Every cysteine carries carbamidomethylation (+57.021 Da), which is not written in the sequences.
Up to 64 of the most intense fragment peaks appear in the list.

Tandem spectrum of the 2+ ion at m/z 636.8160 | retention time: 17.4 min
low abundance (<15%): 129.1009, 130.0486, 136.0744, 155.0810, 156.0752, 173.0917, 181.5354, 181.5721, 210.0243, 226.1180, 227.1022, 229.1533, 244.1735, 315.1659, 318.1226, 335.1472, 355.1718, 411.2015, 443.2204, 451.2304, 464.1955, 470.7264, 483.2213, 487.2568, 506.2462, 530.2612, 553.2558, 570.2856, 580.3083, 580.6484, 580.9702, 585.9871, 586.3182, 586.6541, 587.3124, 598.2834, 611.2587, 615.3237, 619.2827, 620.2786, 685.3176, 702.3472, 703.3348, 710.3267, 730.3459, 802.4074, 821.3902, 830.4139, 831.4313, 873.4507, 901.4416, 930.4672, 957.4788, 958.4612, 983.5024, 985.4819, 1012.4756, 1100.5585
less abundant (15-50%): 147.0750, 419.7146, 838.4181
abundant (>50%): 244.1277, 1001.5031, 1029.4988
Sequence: ATASRGASQAGAPQ
Reliability: confident, 99%
Mods: none
Formula: C50H85N19O20
Calculated monoisotopic mass: 1271.6218 Da
Share of listed intensity explained: 68%
Cleavages seen: 10 of 13
Protein's organism: Homo sapiens
Precursor neutral mass: 1271.617 Da
Fragment ions: y1 at 147.0750 | y3 at 315.1659 | y5 at 443.2204 | y12 at 1100.5585 | b2 at 173.0917 | b3 at 244.1277 | b5 at 487.2568 | b7 at 615.3237 | b8 at 702.3472 | b9 at 830.4139 | b10 at 901.4416 | b10^2 at 451.2304 | b11 at 958.4612 | b12 at 1029.4988 | y1-17 at 130.0486 | y2-17 at 227.1022 | b2-18 at 155.0810 | b3-18 at 226.1180 | b7-17 at 598.2834 | b8-17 at 685.3176 | b11-18^2 at 470.7264 | b12-17 at 1012.4756 | b12-18^2 at 506.2462 | a9 at 802.4074 | a10 at 873.4507 | a11 at 930.4672 | a12 at 1001.5031

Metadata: Species sampled: Homo sapiens. Recorded for this sample: material: tear fluid; extract: endogenous peptides (10 kDa filtrate). Protease treatment was omitted before the peptides were measured. Mass spectrometer Orbitrap Eclipse, fragmentation HCD.